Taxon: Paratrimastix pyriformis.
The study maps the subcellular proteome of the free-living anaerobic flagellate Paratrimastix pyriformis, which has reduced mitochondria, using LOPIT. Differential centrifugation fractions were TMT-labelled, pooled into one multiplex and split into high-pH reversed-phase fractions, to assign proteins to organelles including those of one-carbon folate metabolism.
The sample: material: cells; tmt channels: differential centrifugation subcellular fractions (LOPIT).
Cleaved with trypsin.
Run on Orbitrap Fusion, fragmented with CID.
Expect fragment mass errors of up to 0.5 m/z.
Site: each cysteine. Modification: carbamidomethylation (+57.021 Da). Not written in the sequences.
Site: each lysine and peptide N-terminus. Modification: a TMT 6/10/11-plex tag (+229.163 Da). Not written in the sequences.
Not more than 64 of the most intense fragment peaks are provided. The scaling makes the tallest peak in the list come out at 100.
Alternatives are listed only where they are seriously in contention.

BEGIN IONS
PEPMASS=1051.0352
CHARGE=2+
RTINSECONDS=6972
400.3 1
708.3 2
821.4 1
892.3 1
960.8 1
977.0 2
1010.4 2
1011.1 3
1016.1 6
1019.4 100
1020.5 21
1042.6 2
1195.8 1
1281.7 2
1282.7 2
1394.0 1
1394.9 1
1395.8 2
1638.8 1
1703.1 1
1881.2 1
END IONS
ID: AVCM[Oxidation]ISNSTAIAEVFSR
Match confidence: 0.90
Calculated monoisotopic mass: 2100.0547 Da; Precursor error: +0.6 ppm; Explained intensity: 3%; Backbone bonds with an ion: 3 of 16; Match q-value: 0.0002; Source protein: Tubulin alpha chain (PAPYR_3322, A0ABQ8UMB2); Taxon: Paratrimastix pyriformis
Interpreted peaks:
400.3  b2
708.3  y6
821.4  y7